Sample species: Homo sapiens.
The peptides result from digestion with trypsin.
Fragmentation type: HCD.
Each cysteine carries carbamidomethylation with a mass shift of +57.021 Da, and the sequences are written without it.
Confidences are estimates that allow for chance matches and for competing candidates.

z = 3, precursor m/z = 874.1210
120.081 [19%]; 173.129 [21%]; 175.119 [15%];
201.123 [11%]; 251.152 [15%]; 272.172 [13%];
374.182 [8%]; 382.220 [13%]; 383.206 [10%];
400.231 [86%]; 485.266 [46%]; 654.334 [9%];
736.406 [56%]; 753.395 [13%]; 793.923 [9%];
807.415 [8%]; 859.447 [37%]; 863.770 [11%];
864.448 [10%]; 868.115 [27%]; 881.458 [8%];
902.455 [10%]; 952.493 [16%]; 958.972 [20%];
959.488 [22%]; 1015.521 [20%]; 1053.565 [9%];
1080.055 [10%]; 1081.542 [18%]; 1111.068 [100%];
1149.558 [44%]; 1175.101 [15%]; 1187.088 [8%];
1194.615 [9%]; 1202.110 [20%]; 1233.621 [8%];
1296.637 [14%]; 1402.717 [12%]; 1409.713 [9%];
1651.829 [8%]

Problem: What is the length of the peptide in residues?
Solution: 22 residues long.

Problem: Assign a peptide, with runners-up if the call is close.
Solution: TVSFRINSEDFLLEAQVRDQPR
Confidence: 99%
Other possibilities: -

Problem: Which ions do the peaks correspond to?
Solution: 1111.068 [b19++], 400.231 [y3], 736.406 [y12++], 485.266 [y8++], 1149.558 [b10], 868.115 [precursor-H2O+++], 173.129 [a2], 958.972 [y16++], 1202.110 [y20-NH3++], 1015.521 [y17++], 120.081 [immonium F], 1081.542 [y9-NH3], 952.493 [y8-NH3], 175.119 [y1], 1175.101 [b20++], 1296.637 [b11], 753.395 [y6-NH3], 382.220 [y3-H2O], 272.172 [y2], 201.123 [b2], 383.206 [y3-NH3], 1194.615 [y10-NH3], 654.334 [y5-NH3], 793.923 [y13++], 1053.565 [b18++], 1409.713 [b12], 1651.829 [b14], 807.415 [y20+++], 881.458 [y7-NH3]